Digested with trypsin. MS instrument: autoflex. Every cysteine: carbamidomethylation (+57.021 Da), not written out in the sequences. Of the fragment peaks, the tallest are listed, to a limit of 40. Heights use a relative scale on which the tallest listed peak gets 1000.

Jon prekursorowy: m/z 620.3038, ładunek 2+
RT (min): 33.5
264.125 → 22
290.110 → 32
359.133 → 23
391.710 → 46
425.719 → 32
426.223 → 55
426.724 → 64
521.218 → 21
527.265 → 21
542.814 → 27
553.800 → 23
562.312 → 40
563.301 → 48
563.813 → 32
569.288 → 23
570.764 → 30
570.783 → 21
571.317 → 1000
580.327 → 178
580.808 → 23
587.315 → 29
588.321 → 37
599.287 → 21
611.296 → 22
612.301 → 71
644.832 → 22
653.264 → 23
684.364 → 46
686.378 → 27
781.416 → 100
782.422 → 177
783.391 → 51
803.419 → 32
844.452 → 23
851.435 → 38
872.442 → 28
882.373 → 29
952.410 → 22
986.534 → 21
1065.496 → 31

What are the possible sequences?
1) RLS[+79.9663]SEVEALR - probable, 85%
2) RLSS[+79.9663]EVEALR - unlikely, 15%
Localization is not certain.

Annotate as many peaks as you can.
* 803.419 = y7
* 653.264 = b5
* 952.410 = b8
* 1065.496 = b9
* 872.442 = y8-H3PO4
* 783.391 = b7-H3PO4
* 571.317 = parent-H3PO4++
* 611.296 = parent-H2O++

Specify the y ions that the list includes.
y7.

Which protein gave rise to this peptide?
Desmoplakin (DSP, P15924), residues 1656 to 1665.

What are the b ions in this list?
b5, b8 and b9.

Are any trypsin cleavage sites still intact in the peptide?
Missed sites: 1, after R1.